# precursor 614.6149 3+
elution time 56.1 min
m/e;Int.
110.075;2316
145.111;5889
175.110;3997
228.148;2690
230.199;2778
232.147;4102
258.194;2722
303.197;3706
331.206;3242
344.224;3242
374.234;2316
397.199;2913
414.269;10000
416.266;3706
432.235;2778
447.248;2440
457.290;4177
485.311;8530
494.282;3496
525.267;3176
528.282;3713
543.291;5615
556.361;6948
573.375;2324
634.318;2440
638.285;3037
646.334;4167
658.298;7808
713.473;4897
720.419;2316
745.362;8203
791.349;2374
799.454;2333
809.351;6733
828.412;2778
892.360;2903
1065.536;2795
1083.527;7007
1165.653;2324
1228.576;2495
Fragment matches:
331.206,y3
809.351,y7
258.194,b1
485.311,b4
556.361,b5
799.454,b7
543.291,y5-CH4SO
791.349,y7-H2O
230.199,a1
145.111,whole tag
Best candidate: (itraq4)-LVGAAQDSM(ox)SDEM(ox)VGR, high
Molecular formula: C70[13C]3H124N21[15N]O29S2; Calculated monoisotopic mass: 1840.8417 Da; Mass error: -10.2 ppm; Explained intensity: 29%; Bonds covered: 6 of 15; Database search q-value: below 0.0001; Protein: DUF1641 domain-containing protein (DN052_09355, A0A2W1K283); Protein positions: 39-54; Organism: Acidithiobacillus ferrooxidans; Neutral mass: 1840.823 Da

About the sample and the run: Sample from Acidithiobacillus ferrooxidans ATCC 53993. Experimental condition: strain: ATCC 53993; material: cells; itraq mix: control (114), adapted to 100 mM CdSO4 (115), 60 min shock in 75 mM CdSO4 (116). Proteolysis was carried out with trypsin. The instrument used was TripleTOF 5600.